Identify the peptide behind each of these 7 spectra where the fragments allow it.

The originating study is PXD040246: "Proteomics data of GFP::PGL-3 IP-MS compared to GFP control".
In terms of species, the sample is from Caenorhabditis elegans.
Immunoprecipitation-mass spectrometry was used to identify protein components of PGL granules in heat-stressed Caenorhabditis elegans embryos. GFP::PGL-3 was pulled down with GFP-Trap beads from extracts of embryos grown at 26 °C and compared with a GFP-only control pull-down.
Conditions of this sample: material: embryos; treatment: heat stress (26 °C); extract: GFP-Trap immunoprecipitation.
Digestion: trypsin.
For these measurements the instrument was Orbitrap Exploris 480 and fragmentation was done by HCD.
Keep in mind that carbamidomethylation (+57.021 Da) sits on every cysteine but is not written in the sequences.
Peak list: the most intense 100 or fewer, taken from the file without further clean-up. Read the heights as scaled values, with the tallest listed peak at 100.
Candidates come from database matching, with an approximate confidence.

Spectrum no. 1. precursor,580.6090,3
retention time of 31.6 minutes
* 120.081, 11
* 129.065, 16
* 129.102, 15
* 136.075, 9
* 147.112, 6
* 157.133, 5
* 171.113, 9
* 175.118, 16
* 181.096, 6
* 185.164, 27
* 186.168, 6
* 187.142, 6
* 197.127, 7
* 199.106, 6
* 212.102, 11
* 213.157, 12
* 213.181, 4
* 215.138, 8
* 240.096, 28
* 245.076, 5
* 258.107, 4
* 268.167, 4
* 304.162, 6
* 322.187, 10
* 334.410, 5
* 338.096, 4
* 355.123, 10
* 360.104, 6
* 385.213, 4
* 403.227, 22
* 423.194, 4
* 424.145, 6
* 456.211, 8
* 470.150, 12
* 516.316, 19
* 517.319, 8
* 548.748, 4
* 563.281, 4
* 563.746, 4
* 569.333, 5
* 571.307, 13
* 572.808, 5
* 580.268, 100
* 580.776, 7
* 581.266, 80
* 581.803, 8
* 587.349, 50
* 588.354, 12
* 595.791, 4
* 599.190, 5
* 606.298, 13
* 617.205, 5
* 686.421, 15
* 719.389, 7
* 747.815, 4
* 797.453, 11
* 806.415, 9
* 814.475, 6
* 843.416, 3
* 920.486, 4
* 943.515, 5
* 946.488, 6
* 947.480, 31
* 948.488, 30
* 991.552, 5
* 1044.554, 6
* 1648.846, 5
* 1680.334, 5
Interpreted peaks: 171.113 internal VA; 175.118 y1+; 181.096 internal PT-H2O; 185.164 internal IV-CO; 186.168 internal IV-CO isotope; 199.106 internal PT; 212.102 a2+; 213.157 internal IV; 240.096 b2+; 245.076 internal DE; 258.107 internal EQ; 304.162 y2+; 338.096 b3-NH3+; 355.123 b3+; 360.104 internal DDE; 385.213 y3-H2O+; 403.227 y3+; 456.211 internal PTEQ; 470.150 b4+; 516.316 y4+; 517.319 y4+ isotope; 569.333 y5-H2O+; 571.307 y10++; 587.349 y5+; 588.354 y5+ isotope; 599.190 b5+; 686.421 y6+; 797.453 y7-NH3+; 814.475 y7+; 943.515 y8+; 1044.554 y9+
Hits:
1) (-18.01)-EQDDEPTEQVAIVER (0.65)
2) another sequence or form (0.35)
Observed mass: 1738.805 Da

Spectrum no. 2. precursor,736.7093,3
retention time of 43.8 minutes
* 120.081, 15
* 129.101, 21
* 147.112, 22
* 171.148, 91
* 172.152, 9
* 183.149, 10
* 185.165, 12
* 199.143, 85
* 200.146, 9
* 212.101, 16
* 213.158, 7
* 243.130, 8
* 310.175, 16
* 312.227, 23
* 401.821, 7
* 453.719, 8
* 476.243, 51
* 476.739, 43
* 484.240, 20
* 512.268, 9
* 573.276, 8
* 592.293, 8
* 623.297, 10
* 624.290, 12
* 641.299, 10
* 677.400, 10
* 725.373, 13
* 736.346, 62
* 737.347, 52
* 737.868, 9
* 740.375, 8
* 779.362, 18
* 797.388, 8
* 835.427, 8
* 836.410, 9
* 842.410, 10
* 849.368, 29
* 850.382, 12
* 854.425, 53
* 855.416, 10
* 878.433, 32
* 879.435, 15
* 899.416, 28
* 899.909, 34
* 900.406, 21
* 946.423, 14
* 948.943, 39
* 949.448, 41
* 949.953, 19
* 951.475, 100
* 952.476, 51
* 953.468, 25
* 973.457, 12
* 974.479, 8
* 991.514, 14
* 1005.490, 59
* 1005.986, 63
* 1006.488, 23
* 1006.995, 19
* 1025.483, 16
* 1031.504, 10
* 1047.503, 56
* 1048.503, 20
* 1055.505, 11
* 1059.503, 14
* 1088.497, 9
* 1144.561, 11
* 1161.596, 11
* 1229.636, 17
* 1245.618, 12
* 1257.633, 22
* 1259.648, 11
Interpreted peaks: 129.101 y1-H2O+; 147.112 y1+; 171.148 a2+; 172.152 a2+ isotope; 185.165 internal VI-CO; 199.143 b2+; 200.146 b2+ isotope; 212.101 internal PN; 213.158 internal VI; 310.175 y2+; 312.227 b3+; 476.243 y8++; 512.268 y4+; 623.297 y5-H2O+; 624.290 y5-NH3+; 641.299 y11-NH3++; 740.375 y6+; 836.410 y7-H2O+; 842.410 y15++; 854.425 y7+; 899.416 y16++; 948.943 y17++; 949.448 y17++ isotope; 949.953 y17++ 2nd isotope; 951.475 y8+; 952.476 y8+ isotope; 1005.490 y18++; 1005.986 y18++ isotope; 1006.488 y18++ 2nd isotope; 1006.995 y18++ 3rd isotope; 1047.503 b10+; 1048.503 b10+ isotope; 1144.561 b11+; 1161.596 y10+; 1257.633 b12+
Hits:
1) VVIVNSNSPDPIPNVETTYK plus a sodium ion in place of a proton (+21.982 Da), site not determined (0.90)
Organism: Caenorhabditis elegans
Observed mass: 2207.106 Da

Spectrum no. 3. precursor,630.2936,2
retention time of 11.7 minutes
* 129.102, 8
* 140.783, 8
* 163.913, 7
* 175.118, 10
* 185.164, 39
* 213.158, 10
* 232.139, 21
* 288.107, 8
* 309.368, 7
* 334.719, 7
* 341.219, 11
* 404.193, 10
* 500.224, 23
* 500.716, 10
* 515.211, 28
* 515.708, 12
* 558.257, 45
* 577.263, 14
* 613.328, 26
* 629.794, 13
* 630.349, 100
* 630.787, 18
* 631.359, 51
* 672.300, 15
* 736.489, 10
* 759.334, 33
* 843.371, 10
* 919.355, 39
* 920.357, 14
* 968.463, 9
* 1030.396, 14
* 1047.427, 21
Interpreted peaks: 175.118 y1+; 185.164 a2+; 213.158 b2+; 232.139 y2+; 341.219 b3+; 404.193 y4+; 515.211 y10-H2O++; 515.708 y10-H2O++ isotope; 558.257 y6+; 672.300 y7+; 759.334 y8+; 919.355 y9+; 920.357 y9+ isotope; 1030.396 y10-NH3+; 1047.427 y10+
Hits:
1) LVQCSNPGGN(+0.98)GR (0.98)
Share of listed intensity explained: 50%
Organism: Caenorhabditis elegans
Observed mass: 1258.573 Da

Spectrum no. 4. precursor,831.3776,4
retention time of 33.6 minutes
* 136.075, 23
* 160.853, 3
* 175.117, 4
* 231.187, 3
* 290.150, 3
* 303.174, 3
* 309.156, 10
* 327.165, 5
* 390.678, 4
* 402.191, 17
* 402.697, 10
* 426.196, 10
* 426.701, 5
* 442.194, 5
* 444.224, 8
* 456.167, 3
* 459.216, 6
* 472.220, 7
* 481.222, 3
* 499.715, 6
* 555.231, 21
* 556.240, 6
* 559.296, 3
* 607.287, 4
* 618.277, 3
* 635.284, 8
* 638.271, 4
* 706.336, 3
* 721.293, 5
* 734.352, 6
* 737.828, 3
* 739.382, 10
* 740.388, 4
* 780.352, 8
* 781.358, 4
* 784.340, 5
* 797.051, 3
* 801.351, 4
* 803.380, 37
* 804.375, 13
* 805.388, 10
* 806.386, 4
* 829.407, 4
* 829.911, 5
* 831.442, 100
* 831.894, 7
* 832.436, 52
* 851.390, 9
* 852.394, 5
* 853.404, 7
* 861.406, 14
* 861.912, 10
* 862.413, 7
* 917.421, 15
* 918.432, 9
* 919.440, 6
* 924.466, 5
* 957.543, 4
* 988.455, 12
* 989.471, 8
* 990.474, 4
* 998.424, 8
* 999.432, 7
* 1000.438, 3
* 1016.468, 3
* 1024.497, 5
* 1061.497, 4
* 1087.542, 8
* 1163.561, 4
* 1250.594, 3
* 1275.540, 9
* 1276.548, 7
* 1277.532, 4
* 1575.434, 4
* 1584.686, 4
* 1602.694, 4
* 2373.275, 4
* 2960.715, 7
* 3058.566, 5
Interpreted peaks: 136.075 immonium Y; 175.117 y1+; 303.174 y2+; 309.156 internal PGPG; 327.165 internal PTQ; 402.191 y6++; 402.697 y6++ isotope; 459.216 y7++; 472.220 internal PGPGY; 499.715 b10++; 559.296 y4+; 635.284 internal PGPGYY; 638.271 b12++; 706.336 y5+; 739.382 y6-CH4SO+; 740.388 y6-CH4SO+ isotope; 801.351 b15++; 803.380 y6+; 829.407 y15-CH4SO++; 829.911 y15-CH4SO++ isotope; 861.406 y15++; 861.912 y15++ isotope; 862.413 y15++ 2nd isotope; 917.421 y7+; 918.432 y7+ isotope; 919.440 y7+ 2nd isotope; 924.466 y8-CH4SO+; 988.455 y8+; 998.424 b10+; 999.432 b10+ isotope; 1000.438 b10+ 2nd isotope; 1024.497 y18++; 1087.542 y9+; 1250.594 y10+; 1275.540 b12+; 1276.548 b12+ isotope; 1584.686 b15-NH3+
Hits:
1) M(+31.99)HGNVPGAAMYNPTQPGPGYYVANPM(+15.99)QQQR (0.20)
2) MHGNVPGAAM(+31.99)YNPTQPGPGYYVANPM(+15.99)QQQR (0.15)
3) another sequence or form (0.65)
Positional isomers that this scan does not fully resolve.
Observed mass: 3321.481 Da

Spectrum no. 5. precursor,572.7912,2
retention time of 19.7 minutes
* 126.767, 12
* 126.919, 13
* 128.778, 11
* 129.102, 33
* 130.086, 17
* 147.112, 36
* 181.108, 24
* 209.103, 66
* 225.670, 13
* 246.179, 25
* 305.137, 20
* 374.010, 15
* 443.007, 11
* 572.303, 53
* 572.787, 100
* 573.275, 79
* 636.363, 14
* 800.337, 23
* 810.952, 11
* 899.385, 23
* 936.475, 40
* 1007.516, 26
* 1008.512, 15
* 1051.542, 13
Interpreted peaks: 129.102 y1-H2O+; 130.086 y1-NH3+; 147.112 y1+; 181.108 a2+; 209.103 b2+; 246.179 y2+; 305.137 b3-H2O+; 572.787 precursor++; 636.363 y6+; 800.337 b8+; 899.385 b9+; 936.475 y9+; 1007.516 y10+; 1008.512 y10+ isotope
Hits:
1) HANAN(+0.98)GFSVVK (0.90)
2) HAN(+0.98)ANGFSVVK (0.05)
Positional isomers that this scan does not fully resolve.
Share of listed intensity explained: 67%
Organism: Caenorhabditis elegans
Observed mass: 1143.568 Da

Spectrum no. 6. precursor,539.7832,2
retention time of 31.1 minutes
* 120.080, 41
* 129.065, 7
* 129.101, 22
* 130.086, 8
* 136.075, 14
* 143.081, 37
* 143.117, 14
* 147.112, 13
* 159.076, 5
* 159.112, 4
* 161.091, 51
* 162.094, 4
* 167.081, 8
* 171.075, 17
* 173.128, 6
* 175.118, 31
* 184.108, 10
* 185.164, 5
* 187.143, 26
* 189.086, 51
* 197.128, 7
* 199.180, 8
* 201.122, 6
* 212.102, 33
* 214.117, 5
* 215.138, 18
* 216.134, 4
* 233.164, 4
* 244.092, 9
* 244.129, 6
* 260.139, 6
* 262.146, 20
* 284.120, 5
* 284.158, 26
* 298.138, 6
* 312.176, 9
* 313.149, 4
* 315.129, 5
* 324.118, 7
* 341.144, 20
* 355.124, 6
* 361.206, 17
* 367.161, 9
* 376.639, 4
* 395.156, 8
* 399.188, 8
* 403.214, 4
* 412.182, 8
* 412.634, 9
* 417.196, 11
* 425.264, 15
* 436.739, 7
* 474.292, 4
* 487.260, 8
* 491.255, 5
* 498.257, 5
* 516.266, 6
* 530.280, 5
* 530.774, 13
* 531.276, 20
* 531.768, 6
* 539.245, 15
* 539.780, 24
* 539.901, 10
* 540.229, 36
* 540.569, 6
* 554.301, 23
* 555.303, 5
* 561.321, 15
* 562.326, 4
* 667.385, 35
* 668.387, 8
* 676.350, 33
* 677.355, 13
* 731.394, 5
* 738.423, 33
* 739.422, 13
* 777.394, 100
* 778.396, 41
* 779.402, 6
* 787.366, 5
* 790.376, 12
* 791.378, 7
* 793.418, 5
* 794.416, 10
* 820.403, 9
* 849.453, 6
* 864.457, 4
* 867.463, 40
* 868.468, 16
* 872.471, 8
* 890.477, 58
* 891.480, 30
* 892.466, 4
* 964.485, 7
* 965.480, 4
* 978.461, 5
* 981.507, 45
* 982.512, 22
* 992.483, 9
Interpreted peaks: 175.118 y1+; 184.108 a2+; 212.102 b2+; 312.176 y2+; 313.149 a3+; 315.129 internal NEA; 324.118 b3-NH3+; 341.144 b3+; 361.206 y6-NH3++; 395.156 b4-NH3+; 412.182 b4+; 425.264 y3+; 491.255 y8++; 530.774 precursor-H2O++; 539.780 precursor++; 554.301 y4+; 555.303 y4+ isotope; 667.385 y5+; 668.387 y5+ isotope; 738.423 y6+; 739.422 y6+ isotope; 849.453 y7-H2O+; 867.463 y7+; 868.468 y7+ isotope; 964.485 y8-NH3+; 981.507 y8+; 982.512 y8+ isotope
Hits:
1) PNEALEIHR (0.99)
Share of listed intensity explained: 31%
Organism: Caenorhabditis elegans
Observed mass: 1077.552 Da
Termini: one end was not made by the enzyme

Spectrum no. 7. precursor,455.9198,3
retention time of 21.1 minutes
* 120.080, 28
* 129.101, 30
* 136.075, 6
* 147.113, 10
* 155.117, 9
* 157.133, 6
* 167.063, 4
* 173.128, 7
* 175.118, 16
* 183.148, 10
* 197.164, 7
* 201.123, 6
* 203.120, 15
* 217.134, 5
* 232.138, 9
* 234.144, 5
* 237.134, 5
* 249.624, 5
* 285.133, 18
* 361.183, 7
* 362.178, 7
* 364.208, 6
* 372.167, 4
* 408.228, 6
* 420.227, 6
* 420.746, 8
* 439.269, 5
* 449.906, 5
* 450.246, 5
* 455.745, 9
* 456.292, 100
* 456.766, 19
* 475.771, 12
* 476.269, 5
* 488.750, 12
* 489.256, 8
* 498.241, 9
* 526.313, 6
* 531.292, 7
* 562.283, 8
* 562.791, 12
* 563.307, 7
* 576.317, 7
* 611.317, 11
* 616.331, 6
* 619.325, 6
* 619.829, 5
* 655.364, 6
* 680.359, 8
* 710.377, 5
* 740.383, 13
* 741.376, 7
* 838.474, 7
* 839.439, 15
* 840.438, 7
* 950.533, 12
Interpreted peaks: 120.080 immonium F; 175.118 y1+; 232.138 y2+; 249.624 y4++; 361.183 y3+; 362.178 y6-NH3++; 420.227 y7++; 449.906 precursor-NH3+++; 488.750 y8++; 489.256 y8++ isotope; 498.241 y4+; 526.313 b4+; 562.283 y9++; 611.317 y5+; 839.439 y7+; 840.438 y7+ isotope
Hits:
1) KLFHVELHEGR with an M+1 precursor (0.99)
Share of listed intensity explained: 27%
Organism: Caenorhabditis elegans
Observed mass: 1364.738 Da (M+1 peak)